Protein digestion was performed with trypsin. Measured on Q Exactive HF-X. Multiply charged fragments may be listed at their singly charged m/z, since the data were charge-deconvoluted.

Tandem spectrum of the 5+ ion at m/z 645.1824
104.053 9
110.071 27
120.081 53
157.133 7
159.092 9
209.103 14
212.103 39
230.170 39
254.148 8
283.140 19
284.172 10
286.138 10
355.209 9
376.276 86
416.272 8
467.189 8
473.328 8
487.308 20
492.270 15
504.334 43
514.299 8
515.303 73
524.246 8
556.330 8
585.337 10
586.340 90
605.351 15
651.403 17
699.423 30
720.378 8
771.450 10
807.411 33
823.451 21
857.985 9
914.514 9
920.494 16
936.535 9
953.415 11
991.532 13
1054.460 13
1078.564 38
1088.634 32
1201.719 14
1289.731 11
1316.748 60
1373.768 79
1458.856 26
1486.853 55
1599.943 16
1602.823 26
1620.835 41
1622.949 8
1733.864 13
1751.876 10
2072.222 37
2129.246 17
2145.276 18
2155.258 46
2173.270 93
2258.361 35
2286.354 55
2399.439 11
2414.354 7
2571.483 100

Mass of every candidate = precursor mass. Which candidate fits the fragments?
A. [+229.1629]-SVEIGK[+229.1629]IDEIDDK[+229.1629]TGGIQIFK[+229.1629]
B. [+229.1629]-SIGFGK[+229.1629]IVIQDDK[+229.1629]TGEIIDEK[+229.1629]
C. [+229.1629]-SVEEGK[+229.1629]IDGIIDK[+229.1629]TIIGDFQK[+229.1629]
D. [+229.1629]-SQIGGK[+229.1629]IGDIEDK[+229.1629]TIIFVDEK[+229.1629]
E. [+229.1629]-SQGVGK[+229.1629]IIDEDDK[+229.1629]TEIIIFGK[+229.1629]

Candidate C, [+229.1629]-SVEEGK[+229.1629]IDGIIDK[+229.1629]TIIGDFQK[+229.1629]. Matching b and y ions: 2 for A, 2 for B, 19 for C, 1 for D and 1 for E.

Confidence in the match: very high, 99%
What each peak is:
376.276 → y1 +K[+229.1629]
504.334 → y2 +Q
651.403 → y3 +F
823.451 → y5 +GD
936.535 → y6 +I
1622.949 → y10
416.272 → b2 +[+229.1629]-SV
1088.634 → b6
1201.719 → b7 +I
1316.748 → b8 +D
1373.768 → b9 +G
1486.853 → b10 +I
1599.943 → b11 +I
857.985 → b12(2+) +D
2072.222 → b13 +K[+229.1629]
2173.270 → b14 +T
2286.354 → b15 +I
2399.439 → b16 +I
2571.483 → b18 +GD
487.308 → y2-NH3
2155.258 → b14-H2O
1458.856 → a10
2145.276 → a14
2258.361 → a15
286.138 → internal IDG
120.081 → imm(F)
230.170 → whole tag